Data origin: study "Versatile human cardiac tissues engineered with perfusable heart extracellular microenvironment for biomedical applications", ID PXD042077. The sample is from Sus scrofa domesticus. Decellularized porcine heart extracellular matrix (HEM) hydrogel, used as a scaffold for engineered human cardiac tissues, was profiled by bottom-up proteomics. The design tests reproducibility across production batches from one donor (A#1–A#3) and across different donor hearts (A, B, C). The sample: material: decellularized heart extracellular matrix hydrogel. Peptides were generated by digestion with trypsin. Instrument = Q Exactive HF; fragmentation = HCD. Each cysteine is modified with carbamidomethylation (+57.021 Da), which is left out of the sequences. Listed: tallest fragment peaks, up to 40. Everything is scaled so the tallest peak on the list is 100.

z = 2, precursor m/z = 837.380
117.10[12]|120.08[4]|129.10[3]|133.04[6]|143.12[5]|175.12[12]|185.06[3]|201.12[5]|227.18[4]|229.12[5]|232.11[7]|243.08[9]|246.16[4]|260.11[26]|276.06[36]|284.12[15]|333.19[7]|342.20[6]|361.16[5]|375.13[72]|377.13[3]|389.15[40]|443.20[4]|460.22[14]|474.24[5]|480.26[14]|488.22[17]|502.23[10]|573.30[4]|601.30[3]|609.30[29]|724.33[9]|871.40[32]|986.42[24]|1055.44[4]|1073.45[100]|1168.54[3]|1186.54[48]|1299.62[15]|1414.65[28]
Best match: VCDLLSDFDEFSAR, probability 99%
PTMs: only the fixed ones | Elemental formula: C72H108N18O26S | Calculated monoisotopic mass: 1672.7403 Da | Intensity explained: 90% | Cleavages seen: 12 of 13 | Observed mass: 1672.745 Da | Stretches of unproven order: V1-C2
Assigned peaks:
120.08  immonium F
133.04  immonium C(cam)
175.12  y1
201.12  internal-LS
227.18  internal-LL
229.12  internal-DL
232.11  a2
246.16  y2
260.11  b2
276.06  internal-CD
333.19  y3
342.20  internal-DLL
375.13  b3
389.15  internal-CDL
460.22  a4
480.26  y4
488.22  b4
502.23  internal-CDLL
573.30  a5
601.30  b5
609.30  y5
724.33  y6
871.40  y7
986.42  y8
1055.44  y9-H2O
1073.45  y9
1168.54  y10-H2O
1186.54  y10
1299.62  y11
1414.65  y12